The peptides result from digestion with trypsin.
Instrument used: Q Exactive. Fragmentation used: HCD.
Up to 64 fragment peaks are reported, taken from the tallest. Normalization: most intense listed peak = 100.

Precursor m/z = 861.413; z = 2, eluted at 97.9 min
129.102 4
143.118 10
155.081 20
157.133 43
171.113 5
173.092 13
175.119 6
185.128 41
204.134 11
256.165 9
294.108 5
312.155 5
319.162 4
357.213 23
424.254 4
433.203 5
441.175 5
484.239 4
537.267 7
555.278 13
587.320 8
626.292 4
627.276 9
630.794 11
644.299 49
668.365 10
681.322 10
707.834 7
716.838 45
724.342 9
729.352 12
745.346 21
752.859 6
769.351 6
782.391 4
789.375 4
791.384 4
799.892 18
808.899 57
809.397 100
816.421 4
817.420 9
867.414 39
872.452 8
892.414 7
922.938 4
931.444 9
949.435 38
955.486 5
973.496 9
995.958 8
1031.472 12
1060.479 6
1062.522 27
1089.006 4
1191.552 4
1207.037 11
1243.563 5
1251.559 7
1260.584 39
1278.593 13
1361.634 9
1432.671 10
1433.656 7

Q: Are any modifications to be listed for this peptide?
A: Reportable modification: yes; carbamidomethylation on M4.

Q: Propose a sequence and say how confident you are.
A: AIAM(cam)SELGFTPNNDGK
Probability: 90%

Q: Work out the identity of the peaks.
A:
644.299 y6
157.133 a2
185.128 b2
1260.584 y12-H2O
949.435 y9
1062.522 y10
745.346 y7
1278.593 y12
204.134 y2
630.794 y12-H2O^2
256.165 b3
627.276 y6-NH3
892.414 y8
769.351 y14^2
433.203 y4
441.175 internal PNND
1191.552 y11
129.102 y1-H2O
626.292 y6-H2O
319.162 y3

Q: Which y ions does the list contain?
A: y2, y3, y4, y6, y7, y8, y9, y10, y11, y12 and y14.